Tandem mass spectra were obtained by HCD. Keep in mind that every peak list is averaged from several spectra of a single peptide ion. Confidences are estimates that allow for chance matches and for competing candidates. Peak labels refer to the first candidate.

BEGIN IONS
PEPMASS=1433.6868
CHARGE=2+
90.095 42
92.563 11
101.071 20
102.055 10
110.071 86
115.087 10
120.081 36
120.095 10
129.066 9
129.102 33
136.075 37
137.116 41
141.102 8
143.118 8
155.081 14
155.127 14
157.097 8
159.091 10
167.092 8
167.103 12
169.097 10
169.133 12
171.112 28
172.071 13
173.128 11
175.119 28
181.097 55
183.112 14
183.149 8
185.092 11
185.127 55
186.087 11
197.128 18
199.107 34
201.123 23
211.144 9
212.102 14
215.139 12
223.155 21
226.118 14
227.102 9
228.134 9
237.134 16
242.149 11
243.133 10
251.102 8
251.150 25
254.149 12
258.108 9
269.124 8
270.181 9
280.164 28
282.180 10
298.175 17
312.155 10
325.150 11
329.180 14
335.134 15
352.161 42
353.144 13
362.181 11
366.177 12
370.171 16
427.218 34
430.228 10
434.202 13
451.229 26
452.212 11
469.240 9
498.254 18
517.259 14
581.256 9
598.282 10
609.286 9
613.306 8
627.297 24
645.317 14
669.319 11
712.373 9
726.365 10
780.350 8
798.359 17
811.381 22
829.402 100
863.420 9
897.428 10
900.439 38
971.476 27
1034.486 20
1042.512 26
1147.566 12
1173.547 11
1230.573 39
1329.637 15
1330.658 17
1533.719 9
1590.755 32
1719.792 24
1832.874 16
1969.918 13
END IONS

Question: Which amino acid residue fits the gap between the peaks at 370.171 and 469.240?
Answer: The gap comes to 99.069. The residue that fits is valine (V), residue mass 99.068.

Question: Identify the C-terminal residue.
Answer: Arginine, symbol R.

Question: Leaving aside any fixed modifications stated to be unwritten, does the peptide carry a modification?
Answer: Yes, it carries a heavy SILAC label on R30.

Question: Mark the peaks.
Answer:
101.071  internal GA-CO
102.055  imm(E)
110.071  imm(H)
120.081  imm(F)
129.066  internal GA
129.102  internal VG-CO
141.102  internal AP-CO
157.097  internal VG
169.097  internal AP
171.112  internal PT-CO
172.071  b2
173.128  internal TV-CO
181.097  internal PT-H2O
183.112  internal TV-H2O
185.092  internal PS
185.127  y1
199.107  internal PT
201.123  internal TV
212.102  internal NP
215.139  internal LE-CO
223.155  internal HL-CO
237.134  internal VH
243.133  internal LE
251.150  internal HL
254.149  y2-H2O
269.124  b3
280.164  internal PTV-H2O
298.175  internal PTV
312.155  y3-NH3
329.180  y3
352.161  b4-H2O
353.144  b4-NH3
366.177  internal EVH
370.171  b4
427.218  internal PTVE
430.228  y4
451.229  b5-H2O
452.212  b5-NH3
469.240  b5
498.254  internal PTVEA
517.259  y5
581.256  b6-NH3
598.282  b6
627.297  internal PTVEAE
645.317  y7
669.319  b7
780.350  b8-H2O
798.359  b8
829.402  y9
897.428  b9
900.439  y10
971.476  y11
1034.486  b10
1042.512  y12
1147.566  b11
1173.547  y13
1230.573  y14
1329.637  y15
1330.658  y15 M+1
1533.719  y17
1590.755  y18
1719.792  y19
1832.874  y20

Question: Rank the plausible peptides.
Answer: GNPTVEAEVHLEGGFVGMAAAPSGASTGSR(+10.01)
How sure: near certain, 99%
Alternatives: none in contention